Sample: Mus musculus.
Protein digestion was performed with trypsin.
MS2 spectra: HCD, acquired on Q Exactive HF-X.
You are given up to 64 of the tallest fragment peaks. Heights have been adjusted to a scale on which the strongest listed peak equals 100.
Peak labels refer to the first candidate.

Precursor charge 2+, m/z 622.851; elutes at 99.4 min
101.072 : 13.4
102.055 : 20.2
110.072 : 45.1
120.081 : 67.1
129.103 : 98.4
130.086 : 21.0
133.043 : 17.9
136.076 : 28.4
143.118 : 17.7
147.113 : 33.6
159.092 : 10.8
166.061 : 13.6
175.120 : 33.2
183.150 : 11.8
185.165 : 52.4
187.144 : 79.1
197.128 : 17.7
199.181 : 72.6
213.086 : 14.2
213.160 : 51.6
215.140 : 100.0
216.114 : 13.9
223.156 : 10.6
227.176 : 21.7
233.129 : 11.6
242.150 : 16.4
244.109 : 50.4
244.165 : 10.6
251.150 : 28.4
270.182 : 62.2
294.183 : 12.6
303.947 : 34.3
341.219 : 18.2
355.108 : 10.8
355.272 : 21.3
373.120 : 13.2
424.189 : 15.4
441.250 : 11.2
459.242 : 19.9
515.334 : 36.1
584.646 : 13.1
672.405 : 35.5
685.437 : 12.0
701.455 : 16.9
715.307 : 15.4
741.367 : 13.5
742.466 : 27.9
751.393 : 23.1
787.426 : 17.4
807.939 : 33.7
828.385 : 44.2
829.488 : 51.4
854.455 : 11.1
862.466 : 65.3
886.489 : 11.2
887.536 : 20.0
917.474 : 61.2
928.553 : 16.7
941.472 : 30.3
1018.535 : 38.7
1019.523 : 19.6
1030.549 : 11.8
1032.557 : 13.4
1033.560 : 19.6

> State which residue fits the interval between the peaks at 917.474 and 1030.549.
Delta = 113.075; match: leucine or isoleucine (L/I) (residue mass 113.084).

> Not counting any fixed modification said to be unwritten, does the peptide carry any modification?
No, nothing to report.

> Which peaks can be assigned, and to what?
[(147.11, "y1 +K"), (294.18, "y2 +F"), (917.47, "y7"), (459.24, "y7++"), (1030.55, "y8 +I"), (215.14, "b2 +TL"), (751.39, "b6"), (129.10, "y1-H2O"), (130.09, "y1-NH3"), (197.13, "b2-H2O"), (187.14, "a2"), (424.19, "internal PYY"), (120.08, "immonium F"), (136.08, "immonium Y")]

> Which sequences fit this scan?
1. TLIPYYISFK (prob. 99%)

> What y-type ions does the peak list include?
y1, y2, y7 and y8.